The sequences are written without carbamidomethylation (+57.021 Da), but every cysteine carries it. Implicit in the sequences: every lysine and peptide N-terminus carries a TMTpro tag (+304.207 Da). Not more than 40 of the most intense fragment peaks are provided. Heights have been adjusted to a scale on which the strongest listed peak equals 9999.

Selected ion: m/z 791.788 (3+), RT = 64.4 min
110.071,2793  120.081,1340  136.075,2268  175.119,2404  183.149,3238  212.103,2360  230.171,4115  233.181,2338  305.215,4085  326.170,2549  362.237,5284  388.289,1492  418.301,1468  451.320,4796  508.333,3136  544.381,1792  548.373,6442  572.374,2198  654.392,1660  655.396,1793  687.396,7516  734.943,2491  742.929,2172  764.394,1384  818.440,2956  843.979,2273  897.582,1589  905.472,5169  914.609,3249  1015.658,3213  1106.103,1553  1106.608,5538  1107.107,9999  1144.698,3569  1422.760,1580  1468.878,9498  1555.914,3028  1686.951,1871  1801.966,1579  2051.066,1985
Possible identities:
1. GPIDMSPNIETPLRPK (99%)
PTMs: only the fixed ones; Explained intensity: 62%; Species: Homo sapiens; Precursor neutral mass: 2372.342 Da
Assignments: 212.10 is PN internal | 305.22 is cleaved tag | 326.17 is PID internal | 362.24 is b1 | 451.32 is y1 | 508.33 is y6(2+) | 544.38 is a3 | 548.37 is y2 | 572.37 is b3 | 687.40 is b4 | 734.94 is y10(2+) | 818.44 is b5 | 843.98 is y12(2+) | 897.58 is y5-17 | 905.47 is b6 | 914.61 is y5 | 1015.66 is y6 | 1144.70 is y7 | 1468.88 is y10 | 1555.91 is y11 | 1686.95 is y12 | 1801.97 is y13

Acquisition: Taxon: Homo sapiens. The protease here was trypsin. The spectra were recorded with HCD fragmentation.